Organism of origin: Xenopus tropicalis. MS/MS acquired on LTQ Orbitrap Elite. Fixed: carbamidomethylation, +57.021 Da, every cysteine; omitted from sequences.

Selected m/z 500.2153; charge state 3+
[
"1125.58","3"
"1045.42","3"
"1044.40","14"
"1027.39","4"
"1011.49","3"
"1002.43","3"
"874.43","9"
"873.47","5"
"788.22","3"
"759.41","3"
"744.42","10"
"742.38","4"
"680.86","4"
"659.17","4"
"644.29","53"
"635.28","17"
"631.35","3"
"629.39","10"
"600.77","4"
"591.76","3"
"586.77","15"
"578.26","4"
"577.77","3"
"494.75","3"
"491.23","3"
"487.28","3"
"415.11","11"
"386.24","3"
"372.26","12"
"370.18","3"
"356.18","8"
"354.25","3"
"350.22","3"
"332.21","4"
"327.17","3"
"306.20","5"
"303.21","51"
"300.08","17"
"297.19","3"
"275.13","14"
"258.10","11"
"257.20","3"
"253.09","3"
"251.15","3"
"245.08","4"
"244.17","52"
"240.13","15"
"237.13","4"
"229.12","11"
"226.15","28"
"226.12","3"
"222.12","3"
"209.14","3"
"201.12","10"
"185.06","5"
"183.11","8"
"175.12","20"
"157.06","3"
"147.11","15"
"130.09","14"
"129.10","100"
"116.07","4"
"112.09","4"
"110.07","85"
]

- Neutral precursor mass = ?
  The neutral mass is 1497.624 Da, from (m/z − 1.00728) × 3.

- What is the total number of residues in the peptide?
  Residues: 12.

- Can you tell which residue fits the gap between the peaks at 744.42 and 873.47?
  Spacing 129.05 -> glutamate (E), residue mass 129.04.

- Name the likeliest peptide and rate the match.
  1. LDS(+79.97)DDEDEKKPK	99%

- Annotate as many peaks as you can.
  129.10 [y1-H2O], 644.29 [y11-H3PO4^2], 244.17 [y2], 226.15 [y2-H2O], 586.77 [y10-H3PO4^2], 147.11 [y1], 130.09 [y1-NH3], 372.26 [y3], 229.12 [b2], 201.12 [a2], 629.39 [y5], 744.42 [y6], 306.20 [y5-H2O^2], 873.47 [y7], 354.25 [y3-H2O], 386.24 [internal-EKK], 494.75 [y8^2]

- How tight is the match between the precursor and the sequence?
  A theoretical m/z of 500.2151 puts the error at +0.3 ppm.

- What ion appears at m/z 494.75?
  At m/z 494.75: y8^2, corresponding to the last 8 residues (DEDEKKPK), charge 2+.